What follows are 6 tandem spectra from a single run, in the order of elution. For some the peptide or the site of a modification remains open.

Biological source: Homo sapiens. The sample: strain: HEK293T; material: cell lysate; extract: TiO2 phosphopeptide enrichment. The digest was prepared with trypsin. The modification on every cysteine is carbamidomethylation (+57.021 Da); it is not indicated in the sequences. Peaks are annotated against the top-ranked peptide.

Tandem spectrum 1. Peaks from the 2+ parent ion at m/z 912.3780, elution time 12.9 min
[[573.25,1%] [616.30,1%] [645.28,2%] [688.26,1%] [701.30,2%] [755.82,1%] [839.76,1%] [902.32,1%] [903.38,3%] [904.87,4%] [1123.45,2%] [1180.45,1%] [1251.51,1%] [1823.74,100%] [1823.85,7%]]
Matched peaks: {"y11+": 1123.45, "y12+ +G": 1180.45, "y13+ +A": 1251.51, "y16++ +TGT": 755.82, "b6+": 573.25, "b8+ +AG": 701.30, "parent-H2O++": 903.38, "parent+": 1823.74}
Putative peptide: SPETGTAGGSSTASY(+79.97)SAGR
Certainty: very weak, 20%
Competing matches: SPETGTAGGSSTAS(+79.97)YSAGR [very weak, 10%]; SPETGTAGGSSTASYS(+79.97)AGR [very weak, 10%]; SPETGTAGGSS(+79.97)TASYSAGR [very weak, 5%]; other [weak, 55%]
The peaks do not settle the modification site.

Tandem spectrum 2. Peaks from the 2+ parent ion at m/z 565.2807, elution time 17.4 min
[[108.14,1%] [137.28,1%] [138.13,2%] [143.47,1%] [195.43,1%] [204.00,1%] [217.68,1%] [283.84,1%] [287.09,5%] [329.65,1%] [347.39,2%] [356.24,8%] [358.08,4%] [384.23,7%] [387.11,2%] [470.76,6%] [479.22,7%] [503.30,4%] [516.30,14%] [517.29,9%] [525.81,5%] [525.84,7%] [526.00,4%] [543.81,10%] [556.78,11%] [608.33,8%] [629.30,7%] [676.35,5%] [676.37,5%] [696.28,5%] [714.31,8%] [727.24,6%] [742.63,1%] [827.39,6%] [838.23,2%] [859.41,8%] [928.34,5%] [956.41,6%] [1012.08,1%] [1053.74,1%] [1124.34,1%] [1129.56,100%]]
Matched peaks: {"y4+": 503.30, "y6+ +IY(+79.97)": 859.41, "b5+": 714.31, "b6+ +L": 827.39, "b5-H2O+": 696.28, "a3+": 356.24, "parent-H3PO4++": 516.30, "parent+": 1129.56}
Putative peptide: RNIY(+79.97)SLQR
Certainty: very strong, 99%
Molecular formula: C45H77N16O16P; Calculated mass: 1128.5441 Da; Mass error: +2.4 ppm

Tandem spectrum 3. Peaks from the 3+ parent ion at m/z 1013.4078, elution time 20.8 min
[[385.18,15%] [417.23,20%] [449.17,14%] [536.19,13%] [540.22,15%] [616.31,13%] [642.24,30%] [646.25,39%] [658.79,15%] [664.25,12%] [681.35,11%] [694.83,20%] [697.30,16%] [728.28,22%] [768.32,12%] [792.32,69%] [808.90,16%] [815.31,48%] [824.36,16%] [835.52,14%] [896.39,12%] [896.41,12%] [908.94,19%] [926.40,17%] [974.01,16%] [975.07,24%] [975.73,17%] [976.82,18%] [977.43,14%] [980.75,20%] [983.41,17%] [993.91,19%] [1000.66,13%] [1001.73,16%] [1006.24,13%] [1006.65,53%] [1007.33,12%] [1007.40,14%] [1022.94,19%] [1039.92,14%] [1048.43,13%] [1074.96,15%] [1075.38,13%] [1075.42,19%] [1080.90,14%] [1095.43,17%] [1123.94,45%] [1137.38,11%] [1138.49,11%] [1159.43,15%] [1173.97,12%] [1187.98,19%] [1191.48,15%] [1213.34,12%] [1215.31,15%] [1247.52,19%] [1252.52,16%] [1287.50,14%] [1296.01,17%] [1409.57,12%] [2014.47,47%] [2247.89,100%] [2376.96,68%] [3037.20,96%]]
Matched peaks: {"y7+": 728.28, "y8+ +S": 815.31, "y10+ +ME": 1075.38, "y19++": 1075.42, "y20++ +P": 1123.94, "y21++ +Q": 1187.98, "b4+": 449.17, "b5+ +S": 536.19, "b6+ +Q": 664.25, "b7+ +Q": 792.32, "y20-H3PO4++": 1074.96, "b6-H2O+": 646.25, "parent-H3PO4+++": 980.75, "parent-H2O+++": 1007.40, "int(QQQ)": 385.18}
Putative peptide: (-17.03)-QSSYSQQPYNNQGQQQNMESSGS(+79.97)QGGR
Certainty: weak, 45%
Competing matches: (-17.03)-QSSYSQQPYNNQGQQQNMESS(+79.97)GSQGGR [weak, 40%]; other [very weak, 15%]
The peaks do not settle the modification site.

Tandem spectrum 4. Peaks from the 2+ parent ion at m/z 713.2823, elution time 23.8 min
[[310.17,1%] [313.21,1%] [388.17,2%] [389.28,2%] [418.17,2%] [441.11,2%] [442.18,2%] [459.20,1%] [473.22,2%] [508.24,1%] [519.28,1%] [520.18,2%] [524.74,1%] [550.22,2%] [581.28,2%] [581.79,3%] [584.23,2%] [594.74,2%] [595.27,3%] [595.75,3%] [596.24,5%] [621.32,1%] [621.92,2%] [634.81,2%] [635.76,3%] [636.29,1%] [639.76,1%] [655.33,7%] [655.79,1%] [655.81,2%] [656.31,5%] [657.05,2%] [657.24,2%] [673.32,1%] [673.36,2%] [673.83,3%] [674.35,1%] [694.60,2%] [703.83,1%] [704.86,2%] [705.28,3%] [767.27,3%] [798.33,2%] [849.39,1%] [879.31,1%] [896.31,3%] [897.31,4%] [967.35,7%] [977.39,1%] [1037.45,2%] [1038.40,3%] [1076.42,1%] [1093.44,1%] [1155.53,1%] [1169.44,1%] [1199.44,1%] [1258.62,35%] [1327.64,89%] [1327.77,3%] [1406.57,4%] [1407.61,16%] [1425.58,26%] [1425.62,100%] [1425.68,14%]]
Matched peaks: {"y5+": 767.27, "y6+ +E": 896.31, "y7+ +A": 967.35, "y8+ +A": 1038.40, "b3+ +LNC": 388.17, "b4+ +A": 459.20, "y6-H3PO4+": 798.33, "b4-NH3+": 442.18}
Putative peptide: LNCAAEDFYS(+79.97)R
Certainty: moderate, 70%
Competing matches: LNCAAEDFY(+79.97)SR [very weak, 15%]
The peaks do not settle the modification site.

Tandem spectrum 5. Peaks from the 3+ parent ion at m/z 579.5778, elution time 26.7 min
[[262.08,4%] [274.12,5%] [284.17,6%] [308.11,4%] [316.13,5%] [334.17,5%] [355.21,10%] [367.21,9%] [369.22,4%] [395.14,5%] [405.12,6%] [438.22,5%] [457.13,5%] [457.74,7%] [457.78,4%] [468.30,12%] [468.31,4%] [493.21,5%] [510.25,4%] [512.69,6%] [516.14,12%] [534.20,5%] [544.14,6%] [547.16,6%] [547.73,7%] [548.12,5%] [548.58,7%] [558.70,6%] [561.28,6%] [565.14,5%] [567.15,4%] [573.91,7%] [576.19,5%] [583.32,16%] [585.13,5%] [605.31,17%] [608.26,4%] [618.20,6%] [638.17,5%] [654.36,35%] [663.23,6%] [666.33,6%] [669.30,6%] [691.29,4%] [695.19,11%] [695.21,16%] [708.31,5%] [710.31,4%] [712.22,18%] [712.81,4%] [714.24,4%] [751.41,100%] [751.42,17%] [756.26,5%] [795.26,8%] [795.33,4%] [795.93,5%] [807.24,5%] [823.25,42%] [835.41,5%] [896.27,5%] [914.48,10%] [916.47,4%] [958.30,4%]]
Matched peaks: {"y2+ +HK": 284.17, "y3+ +A": 355.21, "y4+ +L": 468.30, "y5+ +D": 583.32, "y6+ +A": 654.36, "y7+ +P": 751.41, "y8+ +Y": 914.48, "y8++": 457.74, "y13++": 795.33, "b2+ +FC": 308.11, "b3+ +S": 395.14, "b4+ +Y(+79.97)": 638.17, "b5+ +G": 695.19, "b6+ +Q": 823.25, "a6+": 795.26, "parent-NH3+++": 573.91, "int(CSY(+79.97)G)": 548.12, "int(PADLAH)": 605.31}
Putative peptide: FCSY(+79.97)GQYPADLAHK
Certainty: moderate, 80%
Competing matches: FCS(+79.97)YGQYPADLAHK [very weak, 20%]
The peaks do not settle the modification site.

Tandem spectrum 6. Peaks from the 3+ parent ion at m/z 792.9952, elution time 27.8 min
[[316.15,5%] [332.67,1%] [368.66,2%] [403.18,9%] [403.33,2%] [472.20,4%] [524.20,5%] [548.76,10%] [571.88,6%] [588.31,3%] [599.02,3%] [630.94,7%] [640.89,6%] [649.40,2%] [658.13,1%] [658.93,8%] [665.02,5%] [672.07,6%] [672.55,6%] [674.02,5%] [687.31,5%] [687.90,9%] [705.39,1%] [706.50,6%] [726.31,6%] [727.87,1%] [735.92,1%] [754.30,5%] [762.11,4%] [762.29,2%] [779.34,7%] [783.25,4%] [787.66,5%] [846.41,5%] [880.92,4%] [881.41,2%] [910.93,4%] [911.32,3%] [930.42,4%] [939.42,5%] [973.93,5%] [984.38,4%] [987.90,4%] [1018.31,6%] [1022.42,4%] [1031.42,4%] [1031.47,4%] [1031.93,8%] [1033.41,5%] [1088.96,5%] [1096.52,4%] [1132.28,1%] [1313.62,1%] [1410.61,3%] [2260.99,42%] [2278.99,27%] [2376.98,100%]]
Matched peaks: {"y10+": 1096.52, "y10++": 548.76, "y18++": 987.90, "y19++ +S": 1031.42, "b3+ +SDL": 316.15, "b4+ +S": 403.18, "b20++": 1033.41, "y19-H2O++": 1022.42, "b5-H2O+": 472.20, "b8-H3PO4+": 783.25, "parent+": 2376.98, "y19++ isotope": 1031.93}
Putative peptide: SDLSSS(+79.97)S(+79.97)GSLSLSHGSSSLEHR
Certainty: very weak, 10%
Competing matches: SDLSS(+79.97)SS(+79.97)GSLSLSHGSSSLEHR [very weak, 5%]; SDLSSS(+79.97)SGS(+79.97)LSLSHGSSSLEHR [very weak, 5%]; SDLSS(+79.97)S(+79.97)SGSLSLSHGSSSLEHR [very weak, 5%]; other [moderate, 75%]
The peaks do not settle the modification site.